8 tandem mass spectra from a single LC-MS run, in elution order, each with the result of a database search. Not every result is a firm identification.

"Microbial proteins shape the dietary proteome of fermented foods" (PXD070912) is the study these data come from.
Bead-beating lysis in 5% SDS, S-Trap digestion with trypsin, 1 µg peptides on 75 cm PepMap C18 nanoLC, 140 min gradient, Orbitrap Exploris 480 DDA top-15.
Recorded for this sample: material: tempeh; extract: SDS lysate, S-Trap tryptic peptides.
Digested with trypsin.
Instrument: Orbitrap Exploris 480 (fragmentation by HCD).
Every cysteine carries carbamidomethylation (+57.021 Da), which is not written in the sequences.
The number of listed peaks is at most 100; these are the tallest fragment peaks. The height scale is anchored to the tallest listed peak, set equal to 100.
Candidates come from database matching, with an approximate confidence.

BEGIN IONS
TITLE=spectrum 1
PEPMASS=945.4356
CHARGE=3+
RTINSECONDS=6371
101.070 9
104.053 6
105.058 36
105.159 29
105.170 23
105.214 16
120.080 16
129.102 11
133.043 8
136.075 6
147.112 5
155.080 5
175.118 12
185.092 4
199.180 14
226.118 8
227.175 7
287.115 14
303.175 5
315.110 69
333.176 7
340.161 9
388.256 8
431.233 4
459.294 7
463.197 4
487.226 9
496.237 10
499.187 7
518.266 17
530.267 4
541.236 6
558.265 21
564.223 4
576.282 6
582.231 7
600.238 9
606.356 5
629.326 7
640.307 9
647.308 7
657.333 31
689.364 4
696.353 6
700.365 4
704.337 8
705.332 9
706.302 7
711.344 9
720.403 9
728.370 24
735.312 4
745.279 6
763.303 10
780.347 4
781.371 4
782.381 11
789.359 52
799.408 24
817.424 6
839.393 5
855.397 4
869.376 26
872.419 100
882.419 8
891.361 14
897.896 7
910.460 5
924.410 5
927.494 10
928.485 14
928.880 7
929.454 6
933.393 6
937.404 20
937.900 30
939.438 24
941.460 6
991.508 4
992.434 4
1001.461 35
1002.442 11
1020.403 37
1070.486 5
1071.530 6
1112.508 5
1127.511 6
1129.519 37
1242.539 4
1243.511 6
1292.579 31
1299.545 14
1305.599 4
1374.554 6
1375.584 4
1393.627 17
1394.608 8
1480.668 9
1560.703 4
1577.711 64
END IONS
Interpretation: IIPSFMLQGGDFTQGN(deam)GMGGESIYGEK (fairly confident, 90%)
Peak assignments: 147.112 y(1), 333.176 y(3), 496.237 y(4), 696.353 y(6), 882.419 y(8), 939.438 y(9), 1070.486 y(10), 1127.511 y(11), 1242.539 y(12), 1299.545 y(13), 227.175 b(2), 689.364 b(6), 129.102 y(1)-18, 199.180 a(2), 101.070 Q immonium, 104.053 M immonium, 120.080 F immonium, 136.075 Y immonium

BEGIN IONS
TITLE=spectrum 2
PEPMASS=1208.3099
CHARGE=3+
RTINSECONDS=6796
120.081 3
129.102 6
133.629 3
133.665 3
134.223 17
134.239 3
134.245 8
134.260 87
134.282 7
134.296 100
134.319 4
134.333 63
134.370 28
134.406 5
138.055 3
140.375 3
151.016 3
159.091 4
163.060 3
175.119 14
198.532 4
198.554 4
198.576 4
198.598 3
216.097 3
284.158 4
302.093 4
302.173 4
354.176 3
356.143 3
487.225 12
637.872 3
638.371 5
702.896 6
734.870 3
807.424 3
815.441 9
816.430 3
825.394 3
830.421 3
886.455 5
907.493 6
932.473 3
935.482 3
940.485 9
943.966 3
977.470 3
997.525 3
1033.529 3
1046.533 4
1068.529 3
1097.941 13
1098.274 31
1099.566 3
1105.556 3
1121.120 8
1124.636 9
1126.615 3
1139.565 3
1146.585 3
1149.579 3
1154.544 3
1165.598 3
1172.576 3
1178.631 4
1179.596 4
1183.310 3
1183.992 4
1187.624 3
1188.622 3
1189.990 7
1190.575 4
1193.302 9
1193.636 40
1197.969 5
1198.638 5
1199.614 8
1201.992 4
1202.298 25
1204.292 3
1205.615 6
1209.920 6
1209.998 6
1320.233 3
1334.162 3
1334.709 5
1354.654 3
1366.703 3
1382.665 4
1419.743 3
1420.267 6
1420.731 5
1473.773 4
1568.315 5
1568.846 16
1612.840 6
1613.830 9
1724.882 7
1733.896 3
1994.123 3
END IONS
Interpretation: TNDRPSIGNLAGAN(deam)SLLNALPEEVIQQTFNLRR (fairly confident, 85%); alternatively none of these (doubtful, 15%)
Peak assignments: 175.119 y(1), 637.872 y(10)^2+, 815.441 y(13)^2+, 907.493 y(15)^2+, 1121.120 y(19)^2+, 1178.631 y(20)^2+, 1334.709 y(24)^2+, 1420.267 y(26)^2+, 1568.846 y(29)^2+, 216.097 b(2), 487.225 b(4), 1068.529 b(10), 1139.565 b(11), 1382.665 b(14), 997.525 b(20)^2+, 1724.882 b(32)^2+, 1612.840 y(13)-17, 1179.596 b(12)-17, 932.473 b(19)-17^2+, 1202.298 prec-18^3+, 120.081 F immonium, 1613.830 y(13)-17 13C

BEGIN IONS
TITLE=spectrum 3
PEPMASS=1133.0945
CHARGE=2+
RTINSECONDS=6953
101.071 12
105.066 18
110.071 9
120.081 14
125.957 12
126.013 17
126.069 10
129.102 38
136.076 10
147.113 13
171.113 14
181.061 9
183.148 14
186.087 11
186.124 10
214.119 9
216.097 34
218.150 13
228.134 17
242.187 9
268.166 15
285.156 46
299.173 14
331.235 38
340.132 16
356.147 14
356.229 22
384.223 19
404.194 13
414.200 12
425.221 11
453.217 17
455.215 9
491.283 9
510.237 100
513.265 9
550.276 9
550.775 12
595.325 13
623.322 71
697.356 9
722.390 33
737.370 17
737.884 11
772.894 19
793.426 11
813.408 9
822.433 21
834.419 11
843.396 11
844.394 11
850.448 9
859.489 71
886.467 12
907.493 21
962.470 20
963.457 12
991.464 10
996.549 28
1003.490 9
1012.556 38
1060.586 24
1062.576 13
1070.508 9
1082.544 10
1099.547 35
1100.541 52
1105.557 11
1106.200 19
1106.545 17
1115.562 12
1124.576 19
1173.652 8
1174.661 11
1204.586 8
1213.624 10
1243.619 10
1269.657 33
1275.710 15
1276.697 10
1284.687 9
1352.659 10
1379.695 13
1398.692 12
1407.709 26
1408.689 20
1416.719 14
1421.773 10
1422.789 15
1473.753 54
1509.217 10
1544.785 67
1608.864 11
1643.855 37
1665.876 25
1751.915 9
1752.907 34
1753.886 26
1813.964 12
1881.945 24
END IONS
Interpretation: VANVESGGEFTISSAEEIIKAL via the M+1 peak (leaning, 70%); alternatively none of these (doubtful, 30%)
Peak assignments: 331.235 y(3), 1060.586 y(10), 1421.773 y(13), 1751.915 y(17), 171.113 b(2), 285.156 b(3), 384.223 b(4), 513.265 b(5), 843.396 b(9), 1204.586 b(12), 356.229 a(4), 120.081 F immonium, 844.394 b(9) 13C, 1752.907 y(17) 13C

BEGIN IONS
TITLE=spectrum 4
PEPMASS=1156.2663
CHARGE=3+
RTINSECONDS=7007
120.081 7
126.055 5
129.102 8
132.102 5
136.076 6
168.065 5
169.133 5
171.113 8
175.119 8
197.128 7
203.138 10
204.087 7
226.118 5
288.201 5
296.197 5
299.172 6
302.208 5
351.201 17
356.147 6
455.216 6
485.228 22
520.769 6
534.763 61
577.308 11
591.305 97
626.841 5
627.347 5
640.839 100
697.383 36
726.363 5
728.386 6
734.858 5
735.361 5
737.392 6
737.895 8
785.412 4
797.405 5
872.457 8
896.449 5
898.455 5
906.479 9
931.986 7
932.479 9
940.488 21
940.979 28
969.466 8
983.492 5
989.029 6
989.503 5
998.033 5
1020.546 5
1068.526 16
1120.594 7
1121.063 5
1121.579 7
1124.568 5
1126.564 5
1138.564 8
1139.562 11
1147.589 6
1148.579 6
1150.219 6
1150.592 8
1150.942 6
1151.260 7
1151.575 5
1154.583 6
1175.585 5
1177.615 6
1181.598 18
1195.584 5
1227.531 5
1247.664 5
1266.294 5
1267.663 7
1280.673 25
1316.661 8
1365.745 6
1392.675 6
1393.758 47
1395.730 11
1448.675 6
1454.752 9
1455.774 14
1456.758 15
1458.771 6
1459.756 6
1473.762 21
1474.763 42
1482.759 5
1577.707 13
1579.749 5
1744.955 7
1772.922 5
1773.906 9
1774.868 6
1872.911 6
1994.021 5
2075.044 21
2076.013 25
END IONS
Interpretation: TNDRPSIGNLAGANSLLN(deam)ALPEEVIQQTFNLR (leaning, 65%); alternatively TNDRPSIGNLAGAN(deam)SLLNALPEEVIQQTFNLR (doubtful, 5%); alternatively none of these (doubtful, 30%)
Peak assignments, taking the likeliest candidate: 175.119 y(1), 288.201 y(2), 906.479 y(7), 1247.664 y(10), 1473.762 y(12), 737.392 y(12)^2+, 1772.922 y(15), 1068.526 b(10), 1139.562 b(11), 1267.663 b(13), 734.858 b(15)^2+, 940.979 b(19)^2+, 1994.021 b(20), 1459.756 b(28)^2+, 1455.774 y(12)-18, 1456.758 y(12)-17, 728.386 y(12)-18^2+, 785.412 y(13)-17^2+, 1121.579 b(11)-18, 896.449 b(18)-18^2+, 931.986 b(19)-18^2+, 932.479 b(19)-17^2+, 1150.592 prec-17^3+, 120.081 F immonium, 735.361 b(15)^2+ 13C, 737.895 y(12)^2+ 13C

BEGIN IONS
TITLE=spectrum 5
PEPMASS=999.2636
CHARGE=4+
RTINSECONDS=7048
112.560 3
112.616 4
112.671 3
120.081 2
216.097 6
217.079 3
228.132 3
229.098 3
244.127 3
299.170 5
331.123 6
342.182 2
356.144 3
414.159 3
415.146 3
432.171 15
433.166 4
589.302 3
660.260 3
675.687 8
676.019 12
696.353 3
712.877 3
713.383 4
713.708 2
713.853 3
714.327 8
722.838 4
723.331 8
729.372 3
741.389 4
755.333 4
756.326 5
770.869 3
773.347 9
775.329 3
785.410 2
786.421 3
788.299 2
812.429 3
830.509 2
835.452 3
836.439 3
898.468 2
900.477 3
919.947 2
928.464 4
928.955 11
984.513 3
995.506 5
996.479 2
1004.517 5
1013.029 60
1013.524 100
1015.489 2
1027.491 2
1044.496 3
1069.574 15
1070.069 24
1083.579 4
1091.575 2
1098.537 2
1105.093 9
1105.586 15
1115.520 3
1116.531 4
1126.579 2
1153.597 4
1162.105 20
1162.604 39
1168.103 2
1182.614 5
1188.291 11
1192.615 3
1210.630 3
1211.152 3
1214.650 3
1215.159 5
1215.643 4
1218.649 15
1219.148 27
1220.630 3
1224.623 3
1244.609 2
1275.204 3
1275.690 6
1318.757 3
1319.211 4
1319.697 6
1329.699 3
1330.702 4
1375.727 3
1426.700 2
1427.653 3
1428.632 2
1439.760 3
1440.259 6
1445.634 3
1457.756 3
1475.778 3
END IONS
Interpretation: TNDTPMIGTLAGANSLLN(deam)ALPEEVIQHTFNLKSQQAR (doubtful, 35%); alternatively TNDTPMIGTLAGAN(deam)SLLNALPEEVIQHTFNLKSQQAR (doubtful, 25%); alternatively none of these (tentative, 40%)
Peak assignments, taking the likeliest candidate: 589.302 y(5), 1091.575 y(9), 1329.699 y(11), 1457.756 y(12), 729.372 y(12)^2+, 835.452 y(14)^2+, 1013.029 y(17)^2+, 675.687 y(17)^3+, 1069.574 y(18)^2+, 713.383 y(18)^3+, 1105.093 y(19)^2+, 1162.604 y(20)^2+, 1219.148 y(21)^2+, 1275.690 y(22)^2+, 1319.211 y(23)^2+, 1440.259 y(26)^2+, 1475.778 y(27)^2+, 1188.291 y(33)^3+, 216.097 b(2), 331.123 b(3), 432.171 b(4), 660.260 b(6), 773.347 b(7), 1044.496 b(10), 1115.520 b(11), 1439.760 y(12)-18, 1004.517 y(17)-17^2+, 1153.597 y(20)-18^2+, 1210.630 y(21)-17^2+, 414.159 b(4)-18, 415.146 b(4)-17, 755.333 b(7)-18, 756.326 b(7)-17, 1027.491 b(10)-17, 1427.653 b(15)-17, 217.079 internal-DT, 228.132 internal-NL, 342.182 internal-PMI, 356.144 internal-PEE, 696.353 internal-PEEVIQ, 120.081 F immonium, 676.019 y(17)^3+ 13C, 1013.524 y(17)^2+ 13C, 1070.069 y(18)^2+ 13C, 1105.586 y(19)^2+ 13C, 1330.702 y(11) 13C

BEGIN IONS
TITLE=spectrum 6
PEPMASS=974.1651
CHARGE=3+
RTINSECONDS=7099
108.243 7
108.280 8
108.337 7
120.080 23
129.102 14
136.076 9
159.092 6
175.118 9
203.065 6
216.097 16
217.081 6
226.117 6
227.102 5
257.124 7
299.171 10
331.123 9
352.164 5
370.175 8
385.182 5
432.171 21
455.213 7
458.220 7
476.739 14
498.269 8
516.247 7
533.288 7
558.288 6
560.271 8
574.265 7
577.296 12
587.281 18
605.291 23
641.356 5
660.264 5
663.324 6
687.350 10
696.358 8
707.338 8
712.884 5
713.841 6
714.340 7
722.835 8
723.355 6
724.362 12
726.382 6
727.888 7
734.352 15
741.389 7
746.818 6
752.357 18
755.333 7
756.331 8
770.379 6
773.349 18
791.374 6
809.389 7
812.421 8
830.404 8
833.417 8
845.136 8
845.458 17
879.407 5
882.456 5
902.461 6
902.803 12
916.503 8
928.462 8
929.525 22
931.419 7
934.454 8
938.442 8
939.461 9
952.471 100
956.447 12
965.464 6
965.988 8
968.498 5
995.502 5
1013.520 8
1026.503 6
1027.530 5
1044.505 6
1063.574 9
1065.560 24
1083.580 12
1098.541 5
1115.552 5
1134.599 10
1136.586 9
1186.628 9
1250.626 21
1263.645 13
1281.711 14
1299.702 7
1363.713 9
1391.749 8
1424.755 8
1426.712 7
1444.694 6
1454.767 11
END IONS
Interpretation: TNDTPMIGTLAGANSLLNALPEEVIQHT (confident, 99%)
Peak assignments: 257.124 y(2), 385.182 y(3), 498.269 y(4), 299.171 y(5)^2+, 726.382 y(6), 952.471 y(8), 476.739 y(8)^2+, 1065.560 y(9), 533.288 y(9)^2+, 1136.586 y(10), 1250.626 y(11), 1363.713 y(12), 902.461 y(26)^3+, 216.097 b(2), 331.123 b(3), 432.171 b(4), 660.264 b(6), 773.349 b(7), 931.419 b(9), 1044.505 b(10), 1115.552 b(11), 1444.694 b(15), 934.454 y(8)-18, 755.333 b(7)-18, 756.331 b(7)-17, 1026.503 b(10)-18, 968.498 prec-17^3+, 455.213 internal-PEEV, 696.358 internal-PEEVIQ, 902.803 y(26)^3+ 13C

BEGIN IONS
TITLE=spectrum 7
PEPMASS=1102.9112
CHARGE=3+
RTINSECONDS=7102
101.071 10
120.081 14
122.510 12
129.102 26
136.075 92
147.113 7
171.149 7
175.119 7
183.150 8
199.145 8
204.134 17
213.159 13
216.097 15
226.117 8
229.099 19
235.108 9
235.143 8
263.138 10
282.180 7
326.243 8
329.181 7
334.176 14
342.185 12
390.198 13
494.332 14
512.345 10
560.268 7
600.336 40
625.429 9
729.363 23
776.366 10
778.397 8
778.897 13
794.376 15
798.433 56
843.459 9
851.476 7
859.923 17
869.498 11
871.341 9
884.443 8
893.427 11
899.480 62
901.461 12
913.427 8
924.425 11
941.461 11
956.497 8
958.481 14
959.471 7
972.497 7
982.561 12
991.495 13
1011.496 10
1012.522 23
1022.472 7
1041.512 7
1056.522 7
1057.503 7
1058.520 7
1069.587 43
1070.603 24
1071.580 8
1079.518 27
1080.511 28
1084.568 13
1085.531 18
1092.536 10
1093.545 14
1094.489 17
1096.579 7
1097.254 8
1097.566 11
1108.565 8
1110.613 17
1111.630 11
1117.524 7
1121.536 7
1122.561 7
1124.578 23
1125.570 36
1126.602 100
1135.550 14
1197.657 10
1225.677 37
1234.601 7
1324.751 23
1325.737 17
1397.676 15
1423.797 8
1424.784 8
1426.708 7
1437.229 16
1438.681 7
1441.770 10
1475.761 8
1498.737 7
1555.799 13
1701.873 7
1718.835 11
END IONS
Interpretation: VLLSVLDELQGSEDGYYVVVGGITPTPLGEGK via the M+2 peak (confident, 98%)
Peak assignments: 147.113 y(1), 204.134 y(2), 390.198 y(4), 600.336 y(6), 798.433 y(8), 899.480 y(9), 1069.587 y(11), 1126.602 y(12), 1225.677 y(13), 1324.751 y(14), 1423.797 y(15), 213.159 b(2), 326.243 b(3), 512.345 b(5), 625.429 b(6), 869.498 b(8), 1555.799 b(15), 1718.835 b(16), 129.102 y(1)-18, 342.185 y(7)-18^2+, 494.332 b(5)-18, 851.476 b(8)-18, 1096.579 prec-17^3+, 171.149 internal-VV-28, 199.145 internal-VV, 235.143 internal-YV-28, 263.138 internal-YV, 329.181 internal-GGIT, 101.071 Q immonium, 136.075 Y immonium

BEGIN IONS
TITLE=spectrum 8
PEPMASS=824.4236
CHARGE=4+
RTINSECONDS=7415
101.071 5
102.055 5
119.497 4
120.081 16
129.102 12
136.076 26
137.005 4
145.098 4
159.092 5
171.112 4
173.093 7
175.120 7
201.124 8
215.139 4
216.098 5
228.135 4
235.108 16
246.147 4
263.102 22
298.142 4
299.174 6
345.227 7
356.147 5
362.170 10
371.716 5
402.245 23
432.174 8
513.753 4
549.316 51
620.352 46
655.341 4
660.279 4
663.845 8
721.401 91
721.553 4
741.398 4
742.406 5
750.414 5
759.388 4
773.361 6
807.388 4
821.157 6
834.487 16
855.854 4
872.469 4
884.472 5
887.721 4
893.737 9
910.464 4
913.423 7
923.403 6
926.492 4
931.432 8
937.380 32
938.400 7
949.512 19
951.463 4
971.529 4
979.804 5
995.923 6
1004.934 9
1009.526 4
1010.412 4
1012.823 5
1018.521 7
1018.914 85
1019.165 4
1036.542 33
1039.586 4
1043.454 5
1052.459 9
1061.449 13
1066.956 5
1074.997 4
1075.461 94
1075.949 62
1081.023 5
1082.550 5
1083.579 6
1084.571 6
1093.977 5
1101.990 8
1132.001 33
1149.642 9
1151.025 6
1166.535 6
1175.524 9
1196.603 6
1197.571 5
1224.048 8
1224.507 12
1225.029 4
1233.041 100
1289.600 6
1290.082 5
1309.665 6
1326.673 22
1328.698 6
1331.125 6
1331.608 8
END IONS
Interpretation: TNDTPMIGTLAGANSLLNALPEEVIQHTFNL (fairly confident, 90%)
Peak assignments: 246.147 y(2), 759.388 y(6), 872.469 y(7), 971.529 y(8), 1326.673 y(11), 663.845 y(11)^2+, 216.098 b(2), 432.174 b(4), 660.279 b(6), 773.361 b(7), 931.432 b(9), 228.135 y(2)-18, 1082.550 y(9)-18, 1309.665 y(11)-17, 655.341 y(11)-17^2+, 913.423 b(9)-18, 101.071 Q immonium, 102.055 E immonium, 120.081 F immonium